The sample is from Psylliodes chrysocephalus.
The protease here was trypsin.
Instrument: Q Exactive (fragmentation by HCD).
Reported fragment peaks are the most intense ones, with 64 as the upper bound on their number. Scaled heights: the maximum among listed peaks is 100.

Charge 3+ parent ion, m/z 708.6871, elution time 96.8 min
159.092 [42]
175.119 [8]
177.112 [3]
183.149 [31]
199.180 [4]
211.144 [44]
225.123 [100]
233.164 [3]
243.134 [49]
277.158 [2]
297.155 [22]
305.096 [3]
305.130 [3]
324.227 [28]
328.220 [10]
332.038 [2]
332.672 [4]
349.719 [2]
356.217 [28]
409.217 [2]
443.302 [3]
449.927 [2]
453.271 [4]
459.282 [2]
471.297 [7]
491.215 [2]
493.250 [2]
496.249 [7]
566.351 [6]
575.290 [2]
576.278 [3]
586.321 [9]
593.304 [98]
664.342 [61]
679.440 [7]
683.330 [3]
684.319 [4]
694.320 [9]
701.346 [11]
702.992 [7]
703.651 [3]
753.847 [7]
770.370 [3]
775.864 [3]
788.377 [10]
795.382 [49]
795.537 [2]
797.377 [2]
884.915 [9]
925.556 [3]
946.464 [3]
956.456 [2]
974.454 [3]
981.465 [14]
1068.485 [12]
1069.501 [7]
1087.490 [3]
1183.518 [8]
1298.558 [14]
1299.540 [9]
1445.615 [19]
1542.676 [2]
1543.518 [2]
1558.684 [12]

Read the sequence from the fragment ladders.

At charge 3+, a precursor m/z of 708.6871 gives a neutral mass of 2123.039 Da.

From the C-terminus, the y series, with water plus one proton (19.018) as its origin:
y1 175.119: +156.101 = R
y3 409.217: +234.098 = possibly A + Y, or F + S, or H + P
y4 496.249: +87.032 = S
y5 593.304: +97.055 = P
y6 664.342: +71.038 = A
y7 795.382: +131.040 = M
y8 981.465: +186.083 = W
y9 1068.485: +87.020 = S
y10 1183.518: +115.033 = D
y11 1298.558: +115.040 = D
y12 1445.615: +147.057 = F
y13 1558.684: +113.069 = L/I
MH+ exceeds the last y ion by 565.36, corresponding to an open gap

The b series is read from the N-terminus and starts from a proton (1.007):
b2 243.134: +242.127 = possibly E + L/I, or K + N
b3 356.217: +113.083 = L/I
b4 453.271: +97.054 = P
b5 566.351: +113.080 = L/I
b6 679.440: +113.089 = L/I

Combined: (242.127 Da)LPLLFDDSWMAPS(234.098 Da)R. These steps give only the mass of each gap. Mass does not tell L from I, so L stands for either.

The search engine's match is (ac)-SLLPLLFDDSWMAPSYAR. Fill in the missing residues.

- (ac)-SL: calculated 242.127, observed 242.127
- YA: calculated 234.100, observed 234.098
Its calculated mass is 2123.040 Da, and the precursor gives 2123.039.

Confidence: 99%
Peaks accounted for:
m/z 225.123: b2-H2O+
m/z 593.304: y5+
m/z 664.342: y6+
m/z 795.382: y7+
m/z 243.134: b2+
m/z 211.144: LP internal
m/z 159.092: immonium W
m/z 183.149: LP-CO internal
m/z 356.217: b3+
m/z 324.227: LLP internal
m/z 297.155: y5++
m/z 1445.615: y12+
m/z 1298.558: y11+
m/z 981.465: y8+
m/z 1558.684: y13+
m/z 1068.485: y9+
m/z 701.346: PLLFDD internal
m/z 328.220: a3+
m/z 586.321: PLLFD internal
m/z 884.915: y15++
m/z 1183.518: y10+
m/z 175.119: y1+
m/z 471.297: PLLF internal
m/z 679.440: b6+
m/z 496.249: y4+
m/z 566.351: b5+
m/z 453.271: b4+
m/z 332.672: y6++
m/z 576.278: y5-NH3+
m/z 491.215: LFDD internal
m/z 409.217: y3+
m/z 575.290: y5-H2O+